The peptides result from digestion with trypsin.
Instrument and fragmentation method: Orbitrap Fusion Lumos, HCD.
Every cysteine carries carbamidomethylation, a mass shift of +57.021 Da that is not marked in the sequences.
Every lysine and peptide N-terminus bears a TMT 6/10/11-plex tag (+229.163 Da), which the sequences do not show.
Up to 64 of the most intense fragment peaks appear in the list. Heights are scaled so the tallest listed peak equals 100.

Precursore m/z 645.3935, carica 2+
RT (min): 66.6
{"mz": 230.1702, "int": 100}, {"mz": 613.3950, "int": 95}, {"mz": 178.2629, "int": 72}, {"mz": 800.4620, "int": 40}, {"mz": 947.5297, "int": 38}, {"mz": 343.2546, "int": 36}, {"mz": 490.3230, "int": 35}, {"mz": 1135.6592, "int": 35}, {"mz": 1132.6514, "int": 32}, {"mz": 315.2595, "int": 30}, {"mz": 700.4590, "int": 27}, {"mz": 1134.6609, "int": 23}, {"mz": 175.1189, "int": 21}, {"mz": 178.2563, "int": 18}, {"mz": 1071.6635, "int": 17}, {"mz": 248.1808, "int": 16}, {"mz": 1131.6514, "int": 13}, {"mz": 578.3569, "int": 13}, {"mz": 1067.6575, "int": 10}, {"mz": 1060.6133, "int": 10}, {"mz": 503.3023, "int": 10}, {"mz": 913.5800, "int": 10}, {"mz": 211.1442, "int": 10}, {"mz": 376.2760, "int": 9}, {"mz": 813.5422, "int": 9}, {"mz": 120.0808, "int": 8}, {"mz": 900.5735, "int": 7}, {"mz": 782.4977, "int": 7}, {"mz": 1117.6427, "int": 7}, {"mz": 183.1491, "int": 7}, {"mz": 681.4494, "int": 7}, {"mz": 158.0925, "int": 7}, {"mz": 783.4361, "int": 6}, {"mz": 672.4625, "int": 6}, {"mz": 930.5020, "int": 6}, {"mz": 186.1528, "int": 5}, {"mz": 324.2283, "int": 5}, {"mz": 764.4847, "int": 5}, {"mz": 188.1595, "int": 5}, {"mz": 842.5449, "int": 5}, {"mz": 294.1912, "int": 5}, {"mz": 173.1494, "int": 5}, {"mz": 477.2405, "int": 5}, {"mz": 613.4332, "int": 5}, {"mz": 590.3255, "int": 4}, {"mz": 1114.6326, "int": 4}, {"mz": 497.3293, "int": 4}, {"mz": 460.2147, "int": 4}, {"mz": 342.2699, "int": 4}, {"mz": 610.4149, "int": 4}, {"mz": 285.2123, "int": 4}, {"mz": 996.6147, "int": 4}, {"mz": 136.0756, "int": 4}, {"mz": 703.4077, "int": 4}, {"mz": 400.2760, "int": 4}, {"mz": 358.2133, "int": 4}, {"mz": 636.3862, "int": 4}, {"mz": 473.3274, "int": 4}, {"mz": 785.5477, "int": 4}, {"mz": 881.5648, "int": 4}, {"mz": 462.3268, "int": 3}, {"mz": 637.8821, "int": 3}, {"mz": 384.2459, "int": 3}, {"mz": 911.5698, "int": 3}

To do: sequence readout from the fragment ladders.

Neutral mass 1288.772 Da (precursor m/z 645.3935, 2+).

y series, reading in from the C-terminus, initial value water plus a proton (19.018):
y1 175.1189: +156.1011 = R
y? 477.2405: +302.1216 = an unassigned stretch
y? 590.3255: +113.0850 = L/I
y? 703.4077: +113.0822 = L/I
y? 800.4620: +97.0543 = P
y? 947.5297: +147.0677 = F
Step from the last y ion to MH+: 342.25 = L/I with the terminal +229.16

b ions in order from the N-terminus, measured from a proton (1.007):
b1 343.2546: +342.2473 = L/I with the terminal +229.16
b2 490.3230: +147.0684 = F
b4 700.4590: +210.1360 = possibly L/I + P (order not shown)
b5 813.5422: +113.0832 = L/I
b6 900.5735: +87.0313 = S
Gap from the last b ion to MH+ - H2O: 371.20 = an unassigned stretch

Joining the ladders at b 900.5735 and y 175.1189: 215.09 = possibly N + T, or Q + S (order not shown)

These singly charged ions give only part of the sequence: LFPLLS{215.09}R. Mass does not tell L from I, so L stands for either.

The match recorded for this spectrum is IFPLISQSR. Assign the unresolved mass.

215.09 Da is QS, whose residues add up to 215.091.
Whole peptide: calculated 1288.771 Da, measured 1288.772.

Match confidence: 99%
What each peak is: [(120.0808, "imm. F"), (158.0925, "y1-17"), (175.1189, "y1"), (230.1702, "tag ion"), (315.2595, "a1"), (324.2283, "int. PLI"), (343.2546, "b1"), (358.2133, "int. FPL"), (460.2147, "y4-17"), (462.3268, "a2"), (477.2405, "y4"), (490.3230, "b2"), (590.3255, "y5"), (636.3862, "prec-18^2"), (672.4625, "a4"), (700.4590, "b4"), (703.4077, "y6"), (783.4361, "y7-17"), (785.5477, "a5"), (800.4620, "y7"), (813.5422, "b5"), (900.5735, "b6"), (930.5020, "y8-17"), (947.5297, "y8")]